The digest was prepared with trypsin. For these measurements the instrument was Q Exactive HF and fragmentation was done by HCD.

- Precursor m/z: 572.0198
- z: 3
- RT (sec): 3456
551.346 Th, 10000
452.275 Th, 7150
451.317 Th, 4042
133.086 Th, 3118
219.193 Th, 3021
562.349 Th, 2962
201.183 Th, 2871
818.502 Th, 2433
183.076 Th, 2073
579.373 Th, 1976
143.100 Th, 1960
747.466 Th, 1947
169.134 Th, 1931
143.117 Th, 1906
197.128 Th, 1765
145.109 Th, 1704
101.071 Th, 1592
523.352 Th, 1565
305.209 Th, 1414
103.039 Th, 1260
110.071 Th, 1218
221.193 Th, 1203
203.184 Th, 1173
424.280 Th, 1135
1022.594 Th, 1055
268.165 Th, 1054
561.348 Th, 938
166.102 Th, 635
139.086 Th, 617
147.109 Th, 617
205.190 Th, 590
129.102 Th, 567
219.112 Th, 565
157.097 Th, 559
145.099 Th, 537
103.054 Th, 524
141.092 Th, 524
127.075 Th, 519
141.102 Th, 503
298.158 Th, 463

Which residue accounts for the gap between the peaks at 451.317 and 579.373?
The residue mass of glutamine (Q) is 128.059, which matches the gap of 128.056.

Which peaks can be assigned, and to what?
451.317 → y1
579.373 → y2
452.275 → b1
551.346 → b2
747.466 → b4
818.502 → b5
1022.594 → b7
562.349 → y2-NH3
424.280 → a1
523.352 → a2
169.134 → VP-CO internal
197.128 → VP internal
219.112 → AF internal
268.165 → PVA internal
101.071 → imm Q
305.209 → whole tag

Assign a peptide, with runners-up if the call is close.
1) [iTRAQ8plex]-FVPVAFGIQK[iTRAQ8plex] (99%)

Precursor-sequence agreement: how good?
Calculated m/z 572.0219 implies an error of -3.7 ppm.

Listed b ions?
b1, b2, b4, b5 and b7.

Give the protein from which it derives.
Probable elongation factor 1-delta (eEF1delta, Q9VL18), residues 208 to 217.

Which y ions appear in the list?
y1 and y2.